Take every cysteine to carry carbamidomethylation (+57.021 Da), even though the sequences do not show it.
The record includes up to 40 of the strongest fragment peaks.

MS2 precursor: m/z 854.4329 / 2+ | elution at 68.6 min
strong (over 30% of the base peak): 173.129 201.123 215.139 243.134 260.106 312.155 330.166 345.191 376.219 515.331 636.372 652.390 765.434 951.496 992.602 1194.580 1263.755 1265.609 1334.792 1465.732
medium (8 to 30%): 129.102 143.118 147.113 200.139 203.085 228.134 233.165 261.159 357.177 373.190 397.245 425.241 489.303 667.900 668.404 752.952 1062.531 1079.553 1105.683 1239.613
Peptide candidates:
* LESIADQWEFLTQK, 0.99
PTMs: none
Formula: C78H118N18O25
Precursor error: -0.2 ppm
Protein match: Spectrin alpha chain (PSYICH_LOCUS6512, A0A9P0G8J2)
Residues: 1581-1594
Taxon: Psylliodes chrysocephalus
Neutral mass: 1706.851 Da
Order not shown by the fragments: L1-E2, W8-E9, T12-Q13
Labelled peaks: 243.134 (b2), 1265.609 (y10), 330.166 (b3), 312.155 (b3-H2O), 215.139 (a2), 376.219 (y3), 1194.580 (y9), 173.129 (SI-CO internal), 951.496 (y7), 636.372 (y5), 1465.732 (y12), 201.123 (SI internal), 489.303 (y4), 1079.553 (y8), 425.241 (b4-H2O), 1062.531 (y8-NH3), 261.159 (FL internal), 147.113 (y1), 129.102 (y1-H2O), 233.165 (FL-CO internal)

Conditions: Organism(s): Psylliodes chrysocephalus. Conditions of this sample: material: whole body, adult females (pool of 4). For digestion, trypsin was used. The instrument in this experiment was Q Exactive; ions were fragmented by HCD.